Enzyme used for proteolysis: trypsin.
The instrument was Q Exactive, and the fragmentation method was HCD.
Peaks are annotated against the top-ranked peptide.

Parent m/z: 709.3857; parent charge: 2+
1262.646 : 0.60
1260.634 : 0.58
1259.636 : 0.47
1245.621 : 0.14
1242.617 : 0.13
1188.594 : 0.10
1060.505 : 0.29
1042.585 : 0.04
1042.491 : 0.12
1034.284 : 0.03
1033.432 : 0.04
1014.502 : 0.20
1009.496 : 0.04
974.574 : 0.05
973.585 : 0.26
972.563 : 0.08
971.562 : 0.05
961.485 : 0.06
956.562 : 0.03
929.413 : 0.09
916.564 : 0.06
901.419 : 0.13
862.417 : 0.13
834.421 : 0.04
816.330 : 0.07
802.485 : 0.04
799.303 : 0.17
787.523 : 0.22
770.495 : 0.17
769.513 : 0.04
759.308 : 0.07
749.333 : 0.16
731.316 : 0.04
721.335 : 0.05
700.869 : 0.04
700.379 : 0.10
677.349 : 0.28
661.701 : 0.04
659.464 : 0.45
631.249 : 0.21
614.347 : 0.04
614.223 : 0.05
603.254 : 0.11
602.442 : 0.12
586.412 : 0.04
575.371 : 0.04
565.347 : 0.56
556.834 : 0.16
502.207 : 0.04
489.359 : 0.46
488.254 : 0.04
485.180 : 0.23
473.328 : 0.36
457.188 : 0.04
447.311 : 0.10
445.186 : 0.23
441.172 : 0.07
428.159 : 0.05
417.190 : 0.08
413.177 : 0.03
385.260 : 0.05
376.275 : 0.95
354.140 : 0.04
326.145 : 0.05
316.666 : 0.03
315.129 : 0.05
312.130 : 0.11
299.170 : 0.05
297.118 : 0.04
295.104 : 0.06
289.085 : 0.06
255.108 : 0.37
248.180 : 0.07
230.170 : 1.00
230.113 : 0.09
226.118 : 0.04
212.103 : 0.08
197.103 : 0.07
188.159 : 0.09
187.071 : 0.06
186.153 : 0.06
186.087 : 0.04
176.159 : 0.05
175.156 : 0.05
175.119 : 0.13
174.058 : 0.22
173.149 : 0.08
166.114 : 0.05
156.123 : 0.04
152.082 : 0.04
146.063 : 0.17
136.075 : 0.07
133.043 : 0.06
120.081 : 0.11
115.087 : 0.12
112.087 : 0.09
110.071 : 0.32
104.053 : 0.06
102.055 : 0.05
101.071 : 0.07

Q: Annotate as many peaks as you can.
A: 101.07 imm(Q), 102.06 imm(E), 104.05 imm(M), 112.09 imm(R-NH3), 146.06 a_1, 174.06 b_1, 230.17 tag ion, 289.09 b_2, 297.12 int(GEQ-H2O), 299.17 int(QGL), 315.13 int(GEQ), 376.28 y_1, 417.19 a_3, 428.16 b_3-NH3, 445.19 b_3, 485.18 b_4-NH3, 489.36 y_2, 502.21 b_4, 556.83 y_8-NH3 2+, 565.35 y_8 2+, 602.44 y_3, 603.25 a_5, 614.22 b_5-NH3, 614.35 y_9-NH3 2+, 631.25 b_5, 659.46 y_4, 700.38 precursor-H2O 2+, 700.87 precursor-NH3 2+, 731.32 a_6, 759.31 b_6, 770.50 y_5-NH3, 787.52 y_5, 799.30 b_7-NH3, 816.33 b_7, 901.42 a_8, 916.56 y_6, 929.41 b_8, 956.56 y_7-NH3, 973.59 y_7, 1014.50 a_9, 1042.49 b_9

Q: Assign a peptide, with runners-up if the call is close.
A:
  [+42.0106]-MDRGEQGLLK[+229.1629] (99%)

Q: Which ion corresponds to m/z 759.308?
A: The m/z 759.308 peak is b_6, meaning the first 6 residues (MDRGEQ), charge 1+.

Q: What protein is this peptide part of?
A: Isoform 2 of Tumor protein D52 (Tpd52, Q62393-2), residues 1 to 10 (other genes whose proteins hold it: 2).